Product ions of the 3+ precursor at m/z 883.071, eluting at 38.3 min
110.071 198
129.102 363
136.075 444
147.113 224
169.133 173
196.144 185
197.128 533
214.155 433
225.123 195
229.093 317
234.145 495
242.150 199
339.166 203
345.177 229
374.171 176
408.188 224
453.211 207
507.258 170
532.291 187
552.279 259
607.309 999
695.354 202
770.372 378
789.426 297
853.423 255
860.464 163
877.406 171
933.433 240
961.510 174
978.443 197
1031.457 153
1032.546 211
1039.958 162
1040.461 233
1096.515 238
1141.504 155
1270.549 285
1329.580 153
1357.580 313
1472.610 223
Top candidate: QLNNVSGASSLNDNHYYYPFESK
Certainty: 0.90
Molecular formula: C117H167N31O40 | Monoisotopic mass: 2646.1987 Da | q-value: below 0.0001 | Measured neutral mass: 2646.191 Da | Order taken from the database: Q1-L2, N3-V5, S6-Y16, P19-E21
Annotation:
- 110.071: Imm-H
- 129.102: y1-18
- 136.075: Imm-Y
- 147.113: y1
- 214.155: a2
- 225.123: b2-17
- 229.093: int NN
- 234.145: y2
- 242.150: b2
- 339.166: b3-17
- 345.177: y3-18
- 374.171: int PFE
- 453.211: b4-17
- 552.279: b5-17
- 607.309: y5
- 695.354: b7-18
- 770.372: y6
- 853.423: b9-18
- 877.406: prec-17^3
- 933.433: y7
- 1039.958: y18^2
- 1040.461: y18^2 M+1
- 1329.580: y10-18
Probable co-eluting peptide: FRPNEGNYYESPVATASAYPLM(+15.99)R (3+), giving y4 532.291, b8 978.443, b9 1141.504, b10 1270.549, b11 1357.580

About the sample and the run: The sample comes from Prevotella intermedia ATCC 25611 = DSM 20706. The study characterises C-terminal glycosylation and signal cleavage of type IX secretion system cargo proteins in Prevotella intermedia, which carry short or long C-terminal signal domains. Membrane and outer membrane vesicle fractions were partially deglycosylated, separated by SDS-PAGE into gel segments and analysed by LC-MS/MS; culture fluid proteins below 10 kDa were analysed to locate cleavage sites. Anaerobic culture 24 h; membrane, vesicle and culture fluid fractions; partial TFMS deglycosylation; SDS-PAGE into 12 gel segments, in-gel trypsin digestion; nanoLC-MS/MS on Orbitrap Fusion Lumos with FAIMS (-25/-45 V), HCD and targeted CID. Sample details: strain: ATCC 25611; medium: brain-heart infusion and tryptic soy broth with hemin, vitamin K and cysteine; time: 24 h growth. The sample was digested using trypsin. The experiment used Orbitrap Fusion Lumos as its mass spectrometer.